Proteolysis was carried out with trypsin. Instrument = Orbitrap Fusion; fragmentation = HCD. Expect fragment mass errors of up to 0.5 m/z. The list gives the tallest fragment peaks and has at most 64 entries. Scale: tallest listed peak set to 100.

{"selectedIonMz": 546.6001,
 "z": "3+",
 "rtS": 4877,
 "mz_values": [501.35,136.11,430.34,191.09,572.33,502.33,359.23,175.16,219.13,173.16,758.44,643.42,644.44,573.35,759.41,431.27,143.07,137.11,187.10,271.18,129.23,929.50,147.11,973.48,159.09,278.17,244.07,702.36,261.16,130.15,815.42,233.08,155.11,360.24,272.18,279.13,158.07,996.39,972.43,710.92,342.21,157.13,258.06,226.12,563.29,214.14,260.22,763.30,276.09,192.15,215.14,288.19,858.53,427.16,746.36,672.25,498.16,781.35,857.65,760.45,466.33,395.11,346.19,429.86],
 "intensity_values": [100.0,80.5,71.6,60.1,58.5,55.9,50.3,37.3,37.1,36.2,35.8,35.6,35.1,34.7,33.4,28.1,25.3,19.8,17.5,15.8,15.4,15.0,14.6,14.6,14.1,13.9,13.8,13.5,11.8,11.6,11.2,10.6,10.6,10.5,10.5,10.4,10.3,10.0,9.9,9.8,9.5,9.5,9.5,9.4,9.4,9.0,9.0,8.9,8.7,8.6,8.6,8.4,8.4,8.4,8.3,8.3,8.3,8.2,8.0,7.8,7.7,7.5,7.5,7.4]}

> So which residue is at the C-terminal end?
That is arginine (R).

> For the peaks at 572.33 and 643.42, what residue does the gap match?
gap=71.09; residue=alanine (A); residue mass=71.04

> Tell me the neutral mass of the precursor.
Taking the proton mass 1.00728 off the m/z and then multiplying by 3 gives 1636.778 Da.

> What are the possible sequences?
M(ox)AGFDKDVDAAAAALR (high)

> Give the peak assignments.
y5 = 501.35 | y4 = 430.34 | a2 = 191.09 | y6 = 572.33 | y3 = 359.23 | y1 = 175.16 | b2 = 219.13 | y8 = 758.44 | y7 = 643.42 | y4 13C = 431.27 | y2-NH3 = 271.18 | y3 13C = 360.24 | y10 = 972.43 | y3-NH3 = 342.21 | y1-H2O = 157.13 | b3-H2O = 258.06 | b7-H2O = 763.30 | b3 = 276.09 | y2 = 288.19 | b9²⁺ = 498.16 | b7 = 781.35 | y9 = 857.65 | a4 = 395.11

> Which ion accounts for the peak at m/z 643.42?
Peak m/z 643.42 -> y7: the last 7 residues (AAAAALR), charge 1+.